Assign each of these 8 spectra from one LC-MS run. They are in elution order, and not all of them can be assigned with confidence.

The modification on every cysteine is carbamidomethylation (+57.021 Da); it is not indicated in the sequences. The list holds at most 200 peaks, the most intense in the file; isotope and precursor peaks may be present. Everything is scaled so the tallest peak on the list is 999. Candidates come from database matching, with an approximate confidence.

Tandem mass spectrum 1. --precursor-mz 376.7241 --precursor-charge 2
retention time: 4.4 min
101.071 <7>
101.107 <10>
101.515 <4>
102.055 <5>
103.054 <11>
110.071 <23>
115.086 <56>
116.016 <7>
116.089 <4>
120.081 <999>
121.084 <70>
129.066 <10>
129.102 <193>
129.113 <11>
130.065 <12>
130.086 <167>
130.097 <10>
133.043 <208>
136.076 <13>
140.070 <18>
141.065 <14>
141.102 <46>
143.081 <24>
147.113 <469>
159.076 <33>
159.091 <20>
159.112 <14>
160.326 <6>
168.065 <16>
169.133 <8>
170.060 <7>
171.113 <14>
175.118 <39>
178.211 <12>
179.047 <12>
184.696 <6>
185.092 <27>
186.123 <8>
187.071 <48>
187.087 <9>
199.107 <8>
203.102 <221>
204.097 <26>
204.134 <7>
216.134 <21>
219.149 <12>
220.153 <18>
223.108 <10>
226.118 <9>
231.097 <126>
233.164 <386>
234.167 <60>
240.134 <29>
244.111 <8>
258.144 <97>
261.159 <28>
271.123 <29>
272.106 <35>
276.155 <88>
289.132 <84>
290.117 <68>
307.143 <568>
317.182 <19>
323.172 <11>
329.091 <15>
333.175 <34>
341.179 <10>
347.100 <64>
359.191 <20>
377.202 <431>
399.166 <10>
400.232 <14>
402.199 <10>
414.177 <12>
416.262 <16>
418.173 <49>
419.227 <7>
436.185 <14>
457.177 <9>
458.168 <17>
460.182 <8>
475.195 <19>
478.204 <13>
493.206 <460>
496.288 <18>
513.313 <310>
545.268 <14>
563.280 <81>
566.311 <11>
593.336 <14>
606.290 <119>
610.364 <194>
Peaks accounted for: none
Peptide: unknown

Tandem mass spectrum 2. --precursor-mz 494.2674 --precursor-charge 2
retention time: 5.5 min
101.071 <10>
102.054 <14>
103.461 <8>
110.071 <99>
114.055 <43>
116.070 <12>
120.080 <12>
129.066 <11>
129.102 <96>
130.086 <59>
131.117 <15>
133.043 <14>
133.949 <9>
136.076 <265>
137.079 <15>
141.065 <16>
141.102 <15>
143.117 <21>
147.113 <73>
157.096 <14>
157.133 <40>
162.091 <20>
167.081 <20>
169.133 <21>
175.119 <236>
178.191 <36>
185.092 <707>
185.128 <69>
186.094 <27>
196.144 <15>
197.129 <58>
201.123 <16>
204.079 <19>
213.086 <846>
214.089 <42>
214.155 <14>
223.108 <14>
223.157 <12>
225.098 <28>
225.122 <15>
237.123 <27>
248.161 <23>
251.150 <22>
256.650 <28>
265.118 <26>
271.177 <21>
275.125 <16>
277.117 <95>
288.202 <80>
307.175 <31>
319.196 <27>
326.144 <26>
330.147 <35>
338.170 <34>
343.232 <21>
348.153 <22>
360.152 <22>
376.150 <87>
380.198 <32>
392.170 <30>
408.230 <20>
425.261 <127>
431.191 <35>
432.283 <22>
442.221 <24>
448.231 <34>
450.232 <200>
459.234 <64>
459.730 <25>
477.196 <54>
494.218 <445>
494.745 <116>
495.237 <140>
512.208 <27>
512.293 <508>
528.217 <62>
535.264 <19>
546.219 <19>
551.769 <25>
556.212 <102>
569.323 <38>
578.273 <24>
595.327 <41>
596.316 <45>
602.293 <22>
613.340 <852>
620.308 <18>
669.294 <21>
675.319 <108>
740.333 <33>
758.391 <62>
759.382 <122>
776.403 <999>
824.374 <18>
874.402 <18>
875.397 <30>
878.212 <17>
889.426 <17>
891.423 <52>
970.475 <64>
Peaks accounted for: none
Peptide: unassigned

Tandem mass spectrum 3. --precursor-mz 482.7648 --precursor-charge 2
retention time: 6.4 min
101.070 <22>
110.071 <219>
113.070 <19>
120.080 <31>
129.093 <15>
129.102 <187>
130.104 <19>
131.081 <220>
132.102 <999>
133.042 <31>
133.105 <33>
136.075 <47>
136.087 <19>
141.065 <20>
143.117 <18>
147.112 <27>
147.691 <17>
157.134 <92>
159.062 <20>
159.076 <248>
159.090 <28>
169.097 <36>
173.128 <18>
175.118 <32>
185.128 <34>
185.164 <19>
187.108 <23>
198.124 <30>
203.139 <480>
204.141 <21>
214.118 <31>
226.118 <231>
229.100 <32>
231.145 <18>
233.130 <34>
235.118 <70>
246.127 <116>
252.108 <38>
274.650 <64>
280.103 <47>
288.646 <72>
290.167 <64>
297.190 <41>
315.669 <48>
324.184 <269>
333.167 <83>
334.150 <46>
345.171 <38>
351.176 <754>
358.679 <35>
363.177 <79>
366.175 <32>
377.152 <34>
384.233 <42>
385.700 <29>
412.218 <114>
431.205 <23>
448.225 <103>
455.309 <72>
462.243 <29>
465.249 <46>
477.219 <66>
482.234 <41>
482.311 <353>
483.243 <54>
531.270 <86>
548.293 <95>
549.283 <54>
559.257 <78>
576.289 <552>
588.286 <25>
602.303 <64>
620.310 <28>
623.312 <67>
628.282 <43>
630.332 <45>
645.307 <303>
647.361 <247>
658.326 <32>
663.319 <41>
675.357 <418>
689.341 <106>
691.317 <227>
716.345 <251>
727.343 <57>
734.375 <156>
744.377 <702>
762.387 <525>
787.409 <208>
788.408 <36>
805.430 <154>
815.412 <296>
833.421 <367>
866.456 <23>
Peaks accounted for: none
Peptide: not identified

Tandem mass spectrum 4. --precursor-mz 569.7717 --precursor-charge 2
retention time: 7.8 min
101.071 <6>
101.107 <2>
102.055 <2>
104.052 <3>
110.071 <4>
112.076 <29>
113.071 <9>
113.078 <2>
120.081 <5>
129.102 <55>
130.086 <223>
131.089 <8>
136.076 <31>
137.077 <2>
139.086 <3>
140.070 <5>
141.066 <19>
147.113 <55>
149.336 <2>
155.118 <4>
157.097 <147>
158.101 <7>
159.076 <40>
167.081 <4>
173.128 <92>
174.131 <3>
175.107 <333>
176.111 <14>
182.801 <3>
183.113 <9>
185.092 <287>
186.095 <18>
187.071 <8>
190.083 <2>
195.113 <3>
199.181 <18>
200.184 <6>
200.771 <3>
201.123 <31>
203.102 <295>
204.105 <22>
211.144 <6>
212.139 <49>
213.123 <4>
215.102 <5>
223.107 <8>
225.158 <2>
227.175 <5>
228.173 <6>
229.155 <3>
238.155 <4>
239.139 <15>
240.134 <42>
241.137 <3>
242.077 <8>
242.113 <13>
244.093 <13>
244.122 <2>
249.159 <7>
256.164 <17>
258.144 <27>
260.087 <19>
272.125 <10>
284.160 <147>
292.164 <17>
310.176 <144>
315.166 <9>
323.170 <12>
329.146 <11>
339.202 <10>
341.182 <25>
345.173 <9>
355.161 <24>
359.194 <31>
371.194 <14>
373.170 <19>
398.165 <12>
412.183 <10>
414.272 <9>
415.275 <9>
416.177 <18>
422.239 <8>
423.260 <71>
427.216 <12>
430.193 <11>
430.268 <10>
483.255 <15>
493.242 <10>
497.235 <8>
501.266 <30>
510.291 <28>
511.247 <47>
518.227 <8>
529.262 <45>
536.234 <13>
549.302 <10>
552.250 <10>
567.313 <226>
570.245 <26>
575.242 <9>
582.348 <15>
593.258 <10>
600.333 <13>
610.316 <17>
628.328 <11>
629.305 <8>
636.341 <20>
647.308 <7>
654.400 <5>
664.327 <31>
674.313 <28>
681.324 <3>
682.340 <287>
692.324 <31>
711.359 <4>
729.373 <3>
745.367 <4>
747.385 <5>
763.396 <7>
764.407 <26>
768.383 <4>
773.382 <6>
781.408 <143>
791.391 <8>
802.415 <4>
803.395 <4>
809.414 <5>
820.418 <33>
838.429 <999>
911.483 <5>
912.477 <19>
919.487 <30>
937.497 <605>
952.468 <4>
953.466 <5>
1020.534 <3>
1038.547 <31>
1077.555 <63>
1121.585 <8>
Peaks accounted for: none
Peptide: unassigned

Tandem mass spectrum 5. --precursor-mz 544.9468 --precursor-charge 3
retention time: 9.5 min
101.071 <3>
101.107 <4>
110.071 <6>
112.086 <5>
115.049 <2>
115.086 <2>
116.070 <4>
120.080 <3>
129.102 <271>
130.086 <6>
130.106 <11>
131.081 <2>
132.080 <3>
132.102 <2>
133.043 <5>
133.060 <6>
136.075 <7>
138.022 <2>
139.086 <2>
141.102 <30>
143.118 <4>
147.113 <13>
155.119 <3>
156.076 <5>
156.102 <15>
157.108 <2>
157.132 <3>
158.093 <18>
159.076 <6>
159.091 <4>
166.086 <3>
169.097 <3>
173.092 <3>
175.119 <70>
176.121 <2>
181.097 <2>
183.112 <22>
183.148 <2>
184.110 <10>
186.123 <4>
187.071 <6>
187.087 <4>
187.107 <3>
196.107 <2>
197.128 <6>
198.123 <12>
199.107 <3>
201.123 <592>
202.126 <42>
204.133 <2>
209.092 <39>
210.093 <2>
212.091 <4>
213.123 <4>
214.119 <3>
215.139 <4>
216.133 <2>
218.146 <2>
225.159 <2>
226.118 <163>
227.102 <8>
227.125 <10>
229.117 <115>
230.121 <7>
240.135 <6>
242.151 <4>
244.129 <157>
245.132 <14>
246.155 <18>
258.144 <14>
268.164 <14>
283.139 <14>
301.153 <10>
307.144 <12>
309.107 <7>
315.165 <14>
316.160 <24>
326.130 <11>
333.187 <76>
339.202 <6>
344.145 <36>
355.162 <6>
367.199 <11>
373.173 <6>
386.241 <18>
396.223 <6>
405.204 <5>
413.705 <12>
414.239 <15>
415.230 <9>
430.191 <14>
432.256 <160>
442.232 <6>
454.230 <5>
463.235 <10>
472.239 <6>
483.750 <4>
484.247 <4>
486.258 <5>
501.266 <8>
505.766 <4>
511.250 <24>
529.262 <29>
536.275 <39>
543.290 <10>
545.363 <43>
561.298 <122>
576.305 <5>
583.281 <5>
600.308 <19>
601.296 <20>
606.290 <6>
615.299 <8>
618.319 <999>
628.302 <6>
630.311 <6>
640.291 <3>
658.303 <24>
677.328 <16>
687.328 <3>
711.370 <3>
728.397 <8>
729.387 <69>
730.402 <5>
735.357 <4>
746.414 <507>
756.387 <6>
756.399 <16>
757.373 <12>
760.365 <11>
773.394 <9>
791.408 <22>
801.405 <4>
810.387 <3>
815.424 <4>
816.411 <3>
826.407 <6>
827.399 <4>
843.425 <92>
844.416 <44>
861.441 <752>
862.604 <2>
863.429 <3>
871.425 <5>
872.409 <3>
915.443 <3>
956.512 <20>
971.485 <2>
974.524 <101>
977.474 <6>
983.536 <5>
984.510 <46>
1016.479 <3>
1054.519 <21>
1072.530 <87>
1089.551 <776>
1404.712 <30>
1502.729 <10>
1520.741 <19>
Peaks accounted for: none
Peptide: unassigned

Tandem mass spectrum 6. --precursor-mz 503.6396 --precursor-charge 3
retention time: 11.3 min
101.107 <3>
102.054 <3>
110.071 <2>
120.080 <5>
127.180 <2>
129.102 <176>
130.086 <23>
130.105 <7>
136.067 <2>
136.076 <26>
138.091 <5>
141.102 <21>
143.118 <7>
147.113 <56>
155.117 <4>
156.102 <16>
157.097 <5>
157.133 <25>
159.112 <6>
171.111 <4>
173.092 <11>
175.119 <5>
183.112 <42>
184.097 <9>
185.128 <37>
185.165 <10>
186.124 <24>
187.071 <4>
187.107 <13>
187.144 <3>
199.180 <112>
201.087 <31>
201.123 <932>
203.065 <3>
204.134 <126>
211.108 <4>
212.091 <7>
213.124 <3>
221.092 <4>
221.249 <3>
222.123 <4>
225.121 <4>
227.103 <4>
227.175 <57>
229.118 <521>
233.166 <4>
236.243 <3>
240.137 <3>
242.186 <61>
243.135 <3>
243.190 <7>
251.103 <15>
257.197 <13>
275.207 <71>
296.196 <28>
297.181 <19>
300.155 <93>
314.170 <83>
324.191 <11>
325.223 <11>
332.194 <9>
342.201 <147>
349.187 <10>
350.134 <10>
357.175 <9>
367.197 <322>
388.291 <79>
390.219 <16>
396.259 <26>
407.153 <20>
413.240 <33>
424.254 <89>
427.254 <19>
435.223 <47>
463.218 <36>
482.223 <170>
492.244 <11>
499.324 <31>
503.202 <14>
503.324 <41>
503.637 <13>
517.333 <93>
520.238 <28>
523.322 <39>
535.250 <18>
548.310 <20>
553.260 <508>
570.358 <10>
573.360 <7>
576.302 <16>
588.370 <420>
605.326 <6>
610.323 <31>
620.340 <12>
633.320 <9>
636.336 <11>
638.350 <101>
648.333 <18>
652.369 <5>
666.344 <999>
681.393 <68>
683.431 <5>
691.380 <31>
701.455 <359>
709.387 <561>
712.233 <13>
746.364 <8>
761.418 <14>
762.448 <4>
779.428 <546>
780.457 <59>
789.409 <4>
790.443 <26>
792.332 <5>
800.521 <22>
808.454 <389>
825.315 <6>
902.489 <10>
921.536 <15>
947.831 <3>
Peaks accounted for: 101.107 -> immonium K, 102.054 -> a1, 129.102 -> y1-H2O, 130.086 -> y1-NH3, 130.105 -> y1-H2O isotope, 147.113 -> y1, 201.123 -> a2, 211.108 -> b2-H2O, 229.118 -> b2, 257.197 -> y2-H2O, 275.207 -> y2, 314.170 -> int EAL, 325.223 -> int VPK, 388.291 -> y3, 427.254 -> int EALI, 503.637 -> parent+++, 701.455 -> y6, 709.387 -> int PKEKPE, 780.457 -> a7, 790.443 -> b7-H2O, 808.454 -> b7
Peptide: EVPKEKPEALIKK
Match confidence: about even
Other contenders: none in contention

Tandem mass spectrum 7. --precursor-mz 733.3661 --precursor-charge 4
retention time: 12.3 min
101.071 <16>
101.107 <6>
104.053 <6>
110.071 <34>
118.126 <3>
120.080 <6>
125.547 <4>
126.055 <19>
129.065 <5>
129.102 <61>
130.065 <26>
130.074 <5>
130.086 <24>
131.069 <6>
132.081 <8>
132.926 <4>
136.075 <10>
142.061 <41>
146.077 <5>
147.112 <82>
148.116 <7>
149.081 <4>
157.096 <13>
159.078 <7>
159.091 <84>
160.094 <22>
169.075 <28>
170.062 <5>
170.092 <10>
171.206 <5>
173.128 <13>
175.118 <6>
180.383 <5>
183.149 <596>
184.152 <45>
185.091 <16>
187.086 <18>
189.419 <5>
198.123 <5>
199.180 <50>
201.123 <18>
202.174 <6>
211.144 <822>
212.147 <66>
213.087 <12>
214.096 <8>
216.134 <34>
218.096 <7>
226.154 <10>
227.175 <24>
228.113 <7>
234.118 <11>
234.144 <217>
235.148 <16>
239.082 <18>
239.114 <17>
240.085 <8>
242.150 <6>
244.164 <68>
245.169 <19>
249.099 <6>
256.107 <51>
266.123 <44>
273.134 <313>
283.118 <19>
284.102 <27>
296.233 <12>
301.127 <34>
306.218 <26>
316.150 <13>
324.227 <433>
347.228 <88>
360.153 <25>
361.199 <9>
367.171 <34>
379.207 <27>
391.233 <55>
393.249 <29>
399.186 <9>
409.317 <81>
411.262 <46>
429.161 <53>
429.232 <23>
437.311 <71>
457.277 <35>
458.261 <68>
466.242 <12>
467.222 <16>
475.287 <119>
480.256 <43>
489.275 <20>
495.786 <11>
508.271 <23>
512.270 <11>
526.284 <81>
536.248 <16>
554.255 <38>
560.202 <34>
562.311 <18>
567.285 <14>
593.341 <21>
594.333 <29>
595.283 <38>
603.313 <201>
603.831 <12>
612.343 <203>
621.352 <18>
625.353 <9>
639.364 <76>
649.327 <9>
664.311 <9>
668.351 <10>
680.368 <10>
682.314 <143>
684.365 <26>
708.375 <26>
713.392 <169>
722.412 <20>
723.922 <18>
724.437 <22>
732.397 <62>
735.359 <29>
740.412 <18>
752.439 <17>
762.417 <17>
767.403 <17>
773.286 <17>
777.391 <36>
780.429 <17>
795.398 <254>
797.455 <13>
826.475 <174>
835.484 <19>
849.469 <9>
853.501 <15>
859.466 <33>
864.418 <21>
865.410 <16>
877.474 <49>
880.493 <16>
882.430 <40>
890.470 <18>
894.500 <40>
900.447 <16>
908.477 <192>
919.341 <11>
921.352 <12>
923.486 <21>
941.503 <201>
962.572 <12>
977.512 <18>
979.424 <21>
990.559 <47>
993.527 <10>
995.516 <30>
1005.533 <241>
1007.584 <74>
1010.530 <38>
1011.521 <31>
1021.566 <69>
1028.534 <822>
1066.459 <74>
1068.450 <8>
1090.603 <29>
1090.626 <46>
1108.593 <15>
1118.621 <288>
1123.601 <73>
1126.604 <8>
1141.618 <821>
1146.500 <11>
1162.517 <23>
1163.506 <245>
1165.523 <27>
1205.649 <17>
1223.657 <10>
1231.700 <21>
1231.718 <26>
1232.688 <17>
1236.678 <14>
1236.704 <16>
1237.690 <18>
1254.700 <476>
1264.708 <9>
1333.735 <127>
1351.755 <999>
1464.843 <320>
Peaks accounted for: none
Peptide: unassigned

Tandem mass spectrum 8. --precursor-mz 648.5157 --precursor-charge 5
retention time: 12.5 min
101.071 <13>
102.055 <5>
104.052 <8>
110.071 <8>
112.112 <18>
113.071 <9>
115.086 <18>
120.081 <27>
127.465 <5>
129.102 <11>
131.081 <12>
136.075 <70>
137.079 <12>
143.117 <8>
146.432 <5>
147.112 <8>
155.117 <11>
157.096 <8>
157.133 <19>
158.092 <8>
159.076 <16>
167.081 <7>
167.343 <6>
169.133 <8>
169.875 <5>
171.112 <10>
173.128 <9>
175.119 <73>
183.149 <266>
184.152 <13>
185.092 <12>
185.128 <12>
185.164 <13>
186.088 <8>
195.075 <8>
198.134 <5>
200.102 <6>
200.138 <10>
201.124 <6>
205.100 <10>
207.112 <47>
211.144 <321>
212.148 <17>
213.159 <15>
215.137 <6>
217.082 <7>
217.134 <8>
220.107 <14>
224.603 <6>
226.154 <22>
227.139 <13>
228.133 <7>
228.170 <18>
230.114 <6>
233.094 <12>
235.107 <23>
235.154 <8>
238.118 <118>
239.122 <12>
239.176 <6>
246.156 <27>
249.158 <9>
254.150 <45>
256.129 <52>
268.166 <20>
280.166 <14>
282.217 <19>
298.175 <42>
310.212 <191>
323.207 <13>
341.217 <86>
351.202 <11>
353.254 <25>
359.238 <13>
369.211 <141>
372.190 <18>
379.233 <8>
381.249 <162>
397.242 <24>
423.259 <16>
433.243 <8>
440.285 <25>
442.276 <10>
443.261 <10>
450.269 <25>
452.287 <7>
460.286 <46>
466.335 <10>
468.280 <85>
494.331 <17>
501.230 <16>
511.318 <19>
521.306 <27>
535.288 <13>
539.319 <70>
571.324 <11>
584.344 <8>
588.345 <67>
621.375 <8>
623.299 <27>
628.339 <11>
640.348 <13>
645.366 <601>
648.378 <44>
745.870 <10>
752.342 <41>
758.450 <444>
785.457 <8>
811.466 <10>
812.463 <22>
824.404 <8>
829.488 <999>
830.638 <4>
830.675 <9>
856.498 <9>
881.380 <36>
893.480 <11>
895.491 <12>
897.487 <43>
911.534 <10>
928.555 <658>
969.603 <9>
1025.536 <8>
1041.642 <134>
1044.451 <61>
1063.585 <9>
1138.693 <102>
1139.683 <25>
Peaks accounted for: none
Peptide: unassigned

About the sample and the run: Proteins were subjected to digestion with trypsin. Instrument of acquisition: Orbitrap Fusion Lumos.